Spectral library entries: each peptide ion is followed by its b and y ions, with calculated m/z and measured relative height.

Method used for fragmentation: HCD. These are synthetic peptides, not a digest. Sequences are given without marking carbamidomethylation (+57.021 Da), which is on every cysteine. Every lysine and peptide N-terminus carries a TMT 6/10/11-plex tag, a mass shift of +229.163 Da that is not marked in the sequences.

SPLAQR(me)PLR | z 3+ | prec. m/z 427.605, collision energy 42
175.119 | 60 <y1>; 193.132 | 4 <y3++>; 278.190 | 2 <y4++>;
288.203 | 8 <y2>; 317.202 | 100 <b1>; 342.219 | 3 <y5++>;
377.738 | 4 <y6++>; 385.256 | 43 <y3>; 414.255 | 5 <b2>;
434.280 | 3 <y7++>; 448.779 | 5 <b6++>; 482.806 | 20 <y8++>;
497.306 | 1 <b7++>; 527.339 | 42 <b3>; 553.848 | 1 <b8++>;
598.376 | 16 <b4>; 726.435 | 3 <b5>; 754.468 | 1 <y6>;
867.552 | 1 <y7>

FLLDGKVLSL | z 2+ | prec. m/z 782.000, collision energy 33
219.134 | 3 <y2>; 377.239 | 52 <b1>; 490.323 | 35 <b2>;
566.860 | 34 <b6++>; 603.407 | 22 <b3>; 616.394 | 70 <b7++>;
672.936 | 100 <b8++>; 716.452 | 54 <b9++>; 718.434 | 75 <b4>;
775.455 | 2 <b5>; 788.544 | 3 <y5>; 845.566 | 54 <y6>;
960.593 | 14 <y7>; 1073.677 | 15 <y8>; 1186.761 | 12 <y9>

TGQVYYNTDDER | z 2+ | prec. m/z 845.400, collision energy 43
175.119 | 42 <y1>; 304.162 | 100 <y2>; 331.218 | 11 <b1>;
388.239 | 14 <b2>; 419.188 | 20 <y3>; 516.298 | 50 <b3>;
534.215 | 2 <y4>; 615.366 | 27 <b4>; 635.263 | 2 <y5>;
749.306 | 2 <y6>; 778.430 | 14 <b5>; 912.369 | 2 <y7>;
941.493 | 2 <b6>; 1055.536 | 2 <b7>; 1075.433 | 3 <y8>;
1174.501 | 1 <y9>; 1359.581 | 2 <y11>

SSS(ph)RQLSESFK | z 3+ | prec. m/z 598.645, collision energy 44
317.202 | 39 <b1>; 376.276 | 100 <y1>; 404.234 | 15 <b2>;
523.344 | 37 <y2>; 610.376 | 60 <y3>; 739.419 | 24 <y4>;
826.451 | 40 <y5>; 939.535 | 12 <y6>; 1067.593 | 8 <y7>

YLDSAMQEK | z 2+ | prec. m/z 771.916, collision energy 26
376.276 | 29 <y1>; 393.234 | 29 <b1>; 505.318 | 14 <y2>;
506.318 | 14 <b2>; 621.345 | 100 <b3>; 764.417 | 29 <y4>;
779.414 | 14 <b5>; 910.454 | 14 <b6>; 922.487 | 86 <y6>;
1037.513 | 29 <y7>; 1038.513 | 14 <b7>; 1150.598 | 29 <y8>;
1167.555 | 14 <b8>

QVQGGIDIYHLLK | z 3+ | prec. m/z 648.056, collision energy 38
358.229 | 14 <b1>; 370.255 | 33 <y4++>; 376.276 | 56 <y1>;
451.787 | 8 <y5++>; 457.297 | 15 <b2>; 489.360 | 100 <y2>;
508.329 | 4 <y6++>; 585.356 | 20 <b3>; 602.444 | 74 <y3>;
642.377 | 10 <b4>; 670.862 | 16 <b10++>; 699.399 | 17 <b5>;
727.404 | 5 <b11++>; 739.503 | 32 <y4>; 783.946 | 2 <b12++>;
812.483 | 9 <b6>; 902.566 | 9 <y5>; 927.510 | 69 <b7>;
1040.594 | 25 <b8>; 1203.657 | 22 <b9>

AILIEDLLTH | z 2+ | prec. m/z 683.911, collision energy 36
156.077 | 100 <y1>; 257.124 | 51 <y2>; 301.207 | 10 <b1>;
370.208 | 5 <y3>; 414.291 | 12 <b2>; 483.293 | 2 <y4>;
527.375 | 17 <b3>; 640.460 | 12 <b4>; 769.502 | 5 <b5>;
884.529 | 33 <b6>; 997.613 | 15 <b7>; 1110.697 | 5 <b8>;
1211.745 | 1 <b9>

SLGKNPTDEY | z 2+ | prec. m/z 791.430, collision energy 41
182.081 | 7 <y1>; 311.124 | 2 <y2>; 317.202 | 100 <b1>;
430.286 | 40 <b2>; 479.808 | 76 <b5++>; 487.308 | 34 <b3>;
528.334 | 7 <b6++>; 578.858 | 13 <b7++>; 624.251 | 11 <y5>;
636.372 | 84 <b8++>; 700.893 | 10 <b9++>; 738.294 | 3 <y6>;
844.566 | 7 <b4>; 958.609 | 10 <b5>; 1095.552 | 3 <y7>;
1152.573 | 5 <y8>; 1265.657 | 4 <y9>

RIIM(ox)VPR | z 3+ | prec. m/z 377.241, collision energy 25
136.589 | 7 <y2++>; 175.119 | 44 <y1>; 193.639 | 42 <b1++>;
250.181 | 15 <b2++>; 259.641 | 9 <y4++>; 272.172 | 91 <y2>;
306.723 | 13 <b3++>; 316.183 | 9 <y5++>; 380.241 | 34 <b4++>;
386.271 | 8 <b1>; 429.775 | 100 <b5++>; 478.302 | 11 <b6++>;
499.355 | 5 <b2>; 518.276 | 87 <y4>; 631.360 | 12 <y5>;
744.444 | 7 <y6>; 759.475 | 5 <b4>

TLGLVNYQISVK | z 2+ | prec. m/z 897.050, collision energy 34
331.218 | 33 <b1>; 376.276 | 100 <y1>; 444.302 | 18 <b2>;
475.344 | 20 <y2>; 501.323 | 27 <b3>; 562.376 | 44 <y3>;
614.407 | 44 <b4>; 675.460 | 27 <y4>; 713.476 | 31 <b5>;
803.519 | 16 <y5>; 827.519 | 31 <b6>; 966.582 | 13 <y6>;
990.582 | 18 <b7>; 1080.625 | 31 <y7>; 1118.641 | 27 <b8>;
1179.693 | 18 <y8>; 1231.725 | 13 <b9>; 1349.799 | 13 <y10>

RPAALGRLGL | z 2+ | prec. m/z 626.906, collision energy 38
132.102 | 5 <y1>; 189.123 | 8 <y2>; 302.207 | 3 <y3>;
386.271 | 70 <b1>; 398.256 | 2 <b6++>; 458.309 | 2 <y4>;
476.306 | 22 <b7++>; 515.330 | 4 <y5>; 532.848 | 2 <b8++>;
561.359 | 7 <b9++>; 628.414 | 3 <y6>; 699.451 | 3 <y7>;
738.482 | 2 <b5>; 770.488 | 3 <y8>; 795.504 | 4 <b6>;
867.541 | 100 <y9>

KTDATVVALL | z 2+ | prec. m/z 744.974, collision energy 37
132.102 | 1 <y1>; 245.186 | 7 <y2>; 488.297 | 89 <b5++>;
537.832 | 100 <b6++>; 587.366 | 60 <b7++>; 622.884 | 26 <b8++>;
803.503 | 3 <b3>; 874.540 | 2 <b4>; 975.588 | 6 <b5>;
1074.656 | 5 <b6>; 1173.724 | 3 <b7>; 1244.761 | 2 <b8>